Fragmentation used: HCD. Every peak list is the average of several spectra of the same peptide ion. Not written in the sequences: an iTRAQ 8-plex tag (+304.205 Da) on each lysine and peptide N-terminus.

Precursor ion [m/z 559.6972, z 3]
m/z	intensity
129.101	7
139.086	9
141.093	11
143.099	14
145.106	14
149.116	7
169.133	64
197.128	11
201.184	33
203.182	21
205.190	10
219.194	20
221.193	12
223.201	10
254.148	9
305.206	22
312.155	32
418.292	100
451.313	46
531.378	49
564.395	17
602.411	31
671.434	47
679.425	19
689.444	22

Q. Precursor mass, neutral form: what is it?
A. Using (m/z − 1.00728) × 3, the mass is 1676.070 Da.

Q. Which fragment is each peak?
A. {"int(PV-CO)": 169.133, "int(PV)": 197.128, "cleaved tag": 305.206, "int(PVD)": 312.155, "b1": 418.292, "y1": 451.313, "b2": 531.378, "y2": 564.395, "b3": 602.411, "b4-H2O": 671.434, "y3": 679.425, "b4": 689.444}

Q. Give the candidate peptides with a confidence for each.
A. {"ILASIPVDLK": 0.99}

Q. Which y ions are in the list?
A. y1, y2 and y3.

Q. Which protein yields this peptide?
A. Peptidyl-prolyl cis-trans isomerase CYP37, chloroplastic (CYP37, P82869), residues 184 to 193.